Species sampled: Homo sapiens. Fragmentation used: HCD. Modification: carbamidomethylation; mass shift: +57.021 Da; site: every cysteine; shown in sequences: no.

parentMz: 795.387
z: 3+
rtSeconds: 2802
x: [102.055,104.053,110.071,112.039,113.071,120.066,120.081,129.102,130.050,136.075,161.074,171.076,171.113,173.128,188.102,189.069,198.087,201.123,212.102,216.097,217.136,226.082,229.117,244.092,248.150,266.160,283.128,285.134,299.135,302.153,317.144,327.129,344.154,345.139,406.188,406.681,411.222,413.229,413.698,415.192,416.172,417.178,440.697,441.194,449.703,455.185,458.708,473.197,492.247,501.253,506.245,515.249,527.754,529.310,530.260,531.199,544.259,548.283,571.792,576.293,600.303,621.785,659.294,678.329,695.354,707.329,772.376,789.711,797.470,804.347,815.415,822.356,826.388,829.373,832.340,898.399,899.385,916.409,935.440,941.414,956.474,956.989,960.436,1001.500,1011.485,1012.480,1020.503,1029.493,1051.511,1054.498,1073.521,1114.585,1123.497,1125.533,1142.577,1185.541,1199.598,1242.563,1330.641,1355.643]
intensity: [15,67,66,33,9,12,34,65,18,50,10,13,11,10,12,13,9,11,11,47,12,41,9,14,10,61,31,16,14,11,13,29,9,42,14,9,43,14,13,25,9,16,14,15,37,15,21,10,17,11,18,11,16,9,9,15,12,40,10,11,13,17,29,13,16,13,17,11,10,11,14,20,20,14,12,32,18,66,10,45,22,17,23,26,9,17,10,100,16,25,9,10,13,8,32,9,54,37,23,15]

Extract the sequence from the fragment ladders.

In neutral form, the 3+ precursor at m/z 795.387 has a mass of 2383.139 Da.

Reading from the C-terminal end, the y series starts at water plus a proton (19.018):
y1 120.066: +101.048 = T
y2 283.128: +163.062 = Y
y3 411.222: +128.094 = K
y4 548.283: +137.061 = H
y5 695.354: +147.071 = F
y6 826.388: +131.034 = M
y7 941.414: +115.026 = D
y8 1054.498: +113.084 = L/I
y9 1185.541: +131.043 = M
y10 1242.563: +57.022 = G
y11 1355.643: +113.080 = L/I
MH+ exceeds the last y ion by 1028.50, corresponding to a gap that this step does not resolve

b-ion ladder, read starting at the N-terminus, from a single proton (1.007):
b1 130.050: +129.043 = perhaps E
b2 244.092: +114.042 = N
b3 345.139: +101.047 = T
b4 473.197: +128.058 = Q
b ion 829.373: +356.176 = a gap that this step does not resolve
b ion 916.409: +87.036 = S
b ion 1029.493: +113.084 = L/I
b ion 1142.577: +113.084 = L/I
b ion 1199.598: +57.021 = G
b ion 1330.641: +131.043 = M

Result: [129.043 Da]NTQ[356.176 Da]SLLGMLDMFHKYT, incomplete where a mass is shown. Read L as L or I.

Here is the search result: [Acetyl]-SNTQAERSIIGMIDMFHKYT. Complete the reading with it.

129.043 = [Acetyl]-S (calculated 129.043)
356.176 = AER (calculated 356.181)
The peptide's calculated mass is 2383.130 Da.

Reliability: 0.99
Annotated peaks: {"120.07": "y1", "283.13": "y2", "411.22": "y3", "548.28": "y4", "695.35": "y5", "826.39": "y6", "413.70": "y6++", "941.41": "y7", "1054.50": "y8", "527.75": "y8++", "1185.54": "y9", "1242.56": "y10", "621.79": "y10++", "1355.64": "y11", "678.33": "y11++", "956.47": "y16++", "1020.50": "y17++", "130.05": "b1", "244.09": "b2", "345.14": "b3", "473.20": "b4", "829.37": "b7", "415.19": "b7++", "916.41": "b8", "458.71": "b8++", "1029.49": "b9", "515.25": "b9++", "1142.58": "b10", "571.79": "b10++", "1199.60": "b11", "600.30": "b11++", "1330.64": "b12", "1051.51": "b18++", "226.08": "b2-H2O", "327.13": "b3-H2O", "455.19": "b4-H2O", "406.19": "b7-H2O++", "406.68": "b7-NH3++", "898.40": "b8-H2O", "899.39": "b8-NH3", "449.70": "b8-H2O++", "1011.49": "b9-H2O", "506.25": "b9-H2O++", "102.06": "a1", "216.10": "a2", "317.14": "a3", "1001.50": "a9", "1114.59": "a10", "789.71": "p-NH3+++", "161.07": "internal GM-CO", "171.11": "internal IG", "173.13": "internal SI-CO", "189.07": "internal GM", "201.12": "internal SI", "229.12": "internal ID", "266.16": "internal HK", "285.13": "internal FH", "302.15": "internal IGM", "344.15": "internal NTQ", "413.23": "internal FHK", "416.17": "internal MFH", "417.18": "internal GMID", "531.20": "internal DMFH", "576.29": "internal FHKY", "104.05": "Imm-M", "110.07": "Imm-H", "120.08": "Imm-F", "136.08": "Imm-Y"}